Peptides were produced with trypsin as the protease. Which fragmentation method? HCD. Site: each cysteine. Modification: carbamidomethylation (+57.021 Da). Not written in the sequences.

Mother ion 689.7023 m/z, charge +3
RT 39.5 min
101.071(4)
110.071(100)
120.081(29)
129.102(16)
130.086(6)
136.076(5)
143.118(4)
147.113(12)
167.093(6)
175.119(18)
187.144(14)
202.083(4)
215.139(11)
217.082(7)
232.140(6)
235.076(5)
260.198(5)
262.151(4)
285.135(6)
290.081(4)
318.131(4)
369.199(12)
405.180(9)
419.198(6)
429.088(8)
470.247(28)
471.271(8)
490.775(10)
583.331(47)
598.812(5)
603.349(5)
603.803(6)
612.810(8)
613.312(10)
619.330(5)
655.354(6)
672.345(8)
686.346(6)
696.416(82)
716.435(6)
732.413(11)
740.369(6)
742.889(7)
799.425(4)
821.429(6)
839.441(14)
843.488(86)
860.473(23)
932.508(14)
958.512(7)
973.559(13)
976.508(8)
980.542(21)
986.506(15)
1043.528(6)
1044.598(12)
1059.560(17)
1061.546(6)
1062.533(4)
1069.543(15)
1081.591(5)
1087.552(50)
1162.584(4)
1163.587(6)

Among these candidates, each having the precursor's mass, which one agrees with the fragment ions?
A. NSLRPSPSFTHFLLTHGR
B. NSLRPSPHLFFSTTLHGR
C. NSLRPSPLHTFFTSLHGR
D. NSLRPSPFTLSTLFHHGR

A, NSLRPSPSFTHFLLTHGR.

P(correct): 99%
Labelled peaks:
| m/z | ion |
|---|---|
| 110.071 | imm H |
| 843.488 | y7 |
| 696.416 | y6 |
| 1087.552 | b10 |
| 583.331 | y5 |
| 120.081 | imm F |
| 470.247 | y4 |
| 980.542 | y8 |
| 175.119 | y1 |
| 1059.560 | a10 |
| 986.506 | b9 |
| 1069.543 | b10-H2O |
| 187.144 | internal LT-CO |
| 839.441 | b8 |
| 369.199 | y3 |
| 215.139 | internal LT |
| 490.775 | y8++ |
| 613.312 | b11++ isotope |
| 471.271 | b4 |
| 612.810 | b11++ |
| 742.889 | b13++ |
| 958.512 | a9 |
| 232.140 | y2 |
| 686.346 | b12++ |
| 655.354 | b6 |
| 285.135 | internal HF |
| 821.429 | b8-H2O |
| 603.803 | b11-H2O++ |
| 1081.591 | y9 |
| 202.083 | b2 |
| 799.425 | b14++ |